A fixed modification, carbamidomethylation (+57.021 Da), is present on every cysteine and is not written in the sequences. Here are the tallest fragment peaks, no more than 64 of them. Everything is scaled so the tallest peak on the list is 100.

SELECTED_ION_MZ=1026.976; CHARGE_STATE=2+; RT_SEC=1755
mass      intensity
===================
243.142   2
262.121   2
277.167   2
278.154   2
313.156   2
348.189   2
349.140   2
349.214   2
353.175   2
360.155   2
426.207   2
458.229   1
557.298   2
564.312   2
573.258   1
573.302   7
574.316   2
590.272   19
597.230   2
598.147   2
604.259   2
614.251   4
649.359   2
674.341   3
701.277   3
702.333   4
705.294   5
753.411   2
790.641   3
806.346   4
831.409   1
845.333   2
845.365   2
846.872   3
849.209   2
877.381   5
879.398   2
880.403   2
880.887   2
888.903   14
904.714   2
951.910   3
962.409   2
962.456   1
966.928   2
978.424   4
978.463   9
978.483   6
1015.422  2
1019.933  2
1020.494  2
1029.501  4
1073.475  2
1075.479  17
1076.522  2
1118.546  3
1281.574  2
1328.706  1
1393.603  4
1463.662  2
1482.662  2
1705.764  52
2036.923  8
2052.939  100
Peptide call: LYAPQSNGFPTATDPCSAR
Confidence: 0.99
Modified residues: only the fixed ones; Calculated mass: 2051.9371 Da; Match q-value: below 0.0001; From protein: TonB-dependent receptor (CCNA_02910, A0A0H3CBS1); Protein positions: 658-676; Species: Caulobacter vibrioides; Observed mass: 2051.937 Da; Peptide ends: one end was not made by the enzyme
Marked peaks:
b3 348.189
b5 573.302
y5 590.272
y6 705.294
y7 806.346
b8 831.409
y8 877.381
y17-NH3^2+ 880.403
y17^2+ 888.903
y9 978.424
b9 978.463
y10 1075.479
y13 1393.603
b14 1463.662
y16 1705.764
p 2052.939

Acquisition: Material from Caulobacter vibrioides NA1000 was analysed. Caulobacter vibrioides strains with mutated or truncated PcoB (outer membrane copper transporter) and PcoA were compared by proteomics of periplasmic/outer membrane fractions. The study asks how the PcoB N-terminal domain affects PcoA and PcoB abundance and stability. Recorded for this sample: strain: NA1000; medium: PYE. Enzyme: trypsin. Data acquired on timsTOF Pro.